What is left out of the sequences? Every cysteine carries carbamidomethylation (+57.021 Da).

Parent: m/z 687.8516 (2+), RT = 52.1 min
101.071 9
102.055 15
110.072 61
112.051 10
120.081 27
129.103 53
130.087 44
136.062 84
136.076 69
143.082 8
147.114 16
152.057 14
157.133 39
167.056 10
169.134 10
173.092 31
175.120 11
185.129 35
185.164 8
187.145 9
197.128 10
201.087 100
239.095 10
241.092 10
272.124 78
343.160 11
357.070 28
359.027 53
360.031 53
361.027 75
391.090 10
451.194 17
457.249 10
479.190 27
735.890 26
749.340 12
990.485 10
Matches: {"AEAIAAVCDDVLK": "90%"}
PTMs: only the fixed ones
Precursor error: +1.9 ppm
Share of listed intensity explained: 33%
Source protein: Fumarate hydratase class II (fumC, P07343)
Location: 69-81
Protein's organism: Bacillus subtilis
Measured neutral mass: 1373.689 Da
Order not fixed by the main ion series: A1-E2, A5-V7, C8-L12
Peak labels: [(201.087, "b2"), (272.124, "b3"), (129.103, "y1-H2O"), (130.087, "y1-NH3"), (173.092, "a2"), (147.114, "y1"), (102.055, "immonium E"), (749.340, "y6"), (391.090, "int(CDD)"), (990.485, "y9")]

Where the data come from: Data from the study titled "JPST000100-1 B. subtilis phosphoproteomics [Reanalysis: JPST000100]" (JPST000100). The sample was taken from Bacillus subtilis. The sample: extract: phosphopeptide enrichment. enzyme=trypsin. What were the spectra measured on? TripleTOF 5600.